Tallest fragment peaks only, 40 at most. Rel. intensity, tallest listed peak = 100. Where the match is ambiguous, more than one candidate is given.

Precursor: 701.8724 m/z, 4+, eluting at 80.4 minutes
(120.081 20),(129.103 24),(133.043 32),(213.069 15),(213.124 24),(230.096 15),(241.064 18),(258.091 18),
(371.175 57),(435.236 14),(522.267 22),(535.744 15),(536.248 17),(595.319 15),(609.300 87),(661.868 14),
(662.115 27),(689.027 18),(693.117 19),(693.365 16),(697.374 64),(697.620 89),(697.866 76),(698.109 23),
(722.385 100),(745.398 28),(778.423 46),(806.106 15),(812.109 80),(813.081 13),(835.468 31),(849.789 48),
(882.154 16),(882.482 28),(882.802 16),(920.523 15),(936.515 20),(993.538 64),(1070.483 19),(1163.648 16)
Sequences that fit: {"C[Carbamidomethyl]PLTVVQSRN[Deamidated]ELDKGIGTIISSPYR": 0.55, "C[Carbamidomethyl]PLTVVQ[Deamidated]SRNELDKGIGTIISSPYR": 0.15, "C[Carbamidomethyl]PLTVVQSR[Deamidated]NELDKGIGTIISSPYR": 0.15}
Fragment assignments, assuming the first:
(120.081 20) <none>,(129.103 24) <none>,(133.043 32) <a1>,(213.069 15) <none>,(213.124 24) <none>,(230.096 15) <a2>,(241.064 18) <none>,(258.091 18) <b2>,
(371.175 57) <b3>,(435.236 14) <y3>,(522.267 22) <y4>,(535.744 15) <none>,(536.248 17) <none>,(595.319 15) <none>,(609.300 87) <y5>,(661.868 14) <y24++++>,
(662.115 27) <y24++++ iso1>,(689.027 18) <none>,(693.117 19) <none>,(693.365 16) <none>,(697.374 64) <prec-H2O++++>,(697.620 89) <prec-NH3++++>,(697.866 76) <prec-NH3++++ iso1>,(698.109 23) <none>,
(722.385 100) <y6>,(745.398 28) <y20+++>,(778.423 46) <y21+++>,(806.106 15) <none>,(812.109 80) <y22+++>,(813.081 13) <none>,(835.468 31) <y7>,(849.789 48) <none>,
(882.154 16) <y24+++>,(882.482 28) <y24+++ iso1>,(882.802 16) <none>,(920.523 15) <none>,(936.515 20) <y8>,(993.538 64) <y9>,(1070.483 19) <none>,(1163.648 16) <y11>

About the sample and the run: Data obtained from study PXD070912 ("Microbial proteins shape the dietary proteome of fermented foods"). Experimental condition: material: tempeh; extract: SDS lysate, S-Trap tryptic peptides. The peptides result from digestion with trypsin. Instrument = Orbitrap Exploris 480; fragmentation = HCD.